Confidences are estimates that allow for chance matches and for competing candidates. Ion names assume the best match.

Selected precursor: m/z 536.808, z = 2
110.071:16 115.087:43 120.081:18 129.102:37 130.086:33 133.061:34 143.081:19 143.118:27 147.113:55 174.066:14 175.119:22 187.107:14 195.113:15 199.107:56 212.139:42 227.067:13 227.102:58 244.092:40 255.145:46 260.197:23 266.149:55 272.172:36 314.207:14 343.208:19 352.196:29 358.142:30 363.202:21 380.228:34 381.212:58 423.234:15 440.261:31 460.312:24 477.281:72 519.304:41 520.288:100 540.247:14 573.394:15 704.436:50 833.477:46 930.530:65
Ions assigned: 147.113 [y1+], 260.197 [y2+], 460.312 [y4+], 573.394 [y5+], 704.436 [y6+], 833.477 [y7+], 930.530 [y8+], 143.081 [b2+], 129.102 [y1-H2O+], 130.086 [y1-NH3+], 115.087 [a2+], 212.139 [a3+], 314.207 [int ISL], 358.142 [int PEM]
Possible identities: {"AAPEMISLLK": "99%"}
Calculated monoisotopic mass: 1071.5998 Da
Explained intensity: 36%
Backbone bonds with an ion: 7 of 9
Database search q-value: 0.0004

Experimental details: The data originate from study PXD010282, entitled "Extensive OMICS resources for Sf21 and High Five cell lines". Organisms in this study: Spodoptera frugiperda and Trichoplusia ni. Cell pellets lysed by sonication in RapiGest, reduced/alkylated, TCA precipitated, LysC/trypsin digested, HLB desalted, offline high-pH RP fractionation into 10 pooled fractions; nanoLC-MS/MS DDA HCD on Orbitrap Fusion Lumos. Recorded for this sample: strain: Sf21; material: cells; extract: tryptic peptides, high pH reversed-phase prefractionated; method: MaxQuant Andromeda peak list, HCD FTMS. Enzymatic digestion was performed using trypsin. The peak lists were processed by MaxQuant, which moves fragments of known charge to their 1+ m/z.